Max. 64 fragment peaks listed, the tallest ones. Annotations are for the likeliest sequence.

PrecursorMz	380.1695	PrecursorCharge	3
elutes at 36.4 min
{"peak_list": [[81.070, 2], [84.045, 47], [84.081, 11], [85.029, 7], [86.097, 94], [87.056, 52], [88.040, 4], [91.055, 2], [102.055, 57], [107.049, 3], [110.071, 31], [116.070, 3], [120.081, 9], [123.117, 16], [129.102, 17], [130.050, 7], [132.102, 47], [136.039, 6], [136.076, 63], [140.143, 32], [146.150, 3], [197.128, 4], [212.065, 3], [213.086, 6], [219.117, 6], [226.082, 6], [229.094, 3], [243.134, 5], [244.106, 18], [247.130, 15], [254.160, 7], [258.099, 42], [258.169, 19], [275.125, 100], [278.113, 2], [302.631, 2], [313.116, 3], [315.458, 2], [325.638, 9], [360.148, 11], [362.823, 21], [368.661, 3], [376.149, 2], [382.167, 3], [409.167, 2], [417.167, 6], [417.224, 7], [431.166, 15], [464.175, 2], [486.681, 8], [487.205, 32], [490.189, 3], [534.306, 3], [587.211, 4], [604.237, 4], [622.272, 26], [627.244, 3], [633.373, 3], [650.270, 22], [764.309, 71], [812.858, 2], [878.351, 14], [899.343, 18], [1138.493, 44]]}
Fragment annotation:
- 275.13: b2
- 86.10: imm. L/I
- 764.31: b6
- 136.08: imm. Y
- 102.06: imm. E
- 87.06: imm. N
- 84.05: imm. E-H2O
- 132.10: y1
- 1138.49: parent
- 487.21: b4
- 110.07: imm. H
- 622.27: a5
- 650.27: b5
- 244.11: b4++
- 431.17: b7-NH3++
- 247.13: a2
- 878.35: b7
- 325.64: b5++
- 213.09: int. PD
- 243.13: y2-H2O
- 604.24: int. PDYNN
- 88.04: imm. D
- 229.09: int. NN
- 278.11: int. YN
- 376.15: int. PDY
ID: HHPDYNNEL, firm
Theoretical neutral mass: 1137.4839 Da
Measured neutral mass: 1137.487 Da

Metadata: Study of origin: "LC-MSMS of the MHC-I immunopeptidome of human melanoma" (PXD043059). This one is from Homo sapiens. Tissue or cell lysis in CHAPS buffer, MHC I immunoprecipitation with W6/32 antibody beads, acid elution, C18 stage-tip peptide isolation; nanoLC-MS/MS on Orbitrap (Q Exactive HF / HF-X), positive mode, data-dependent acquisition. Conditions of this sample: extract: MHC class I immunoprecipitated peptides. Enzyme: none (no digestion step).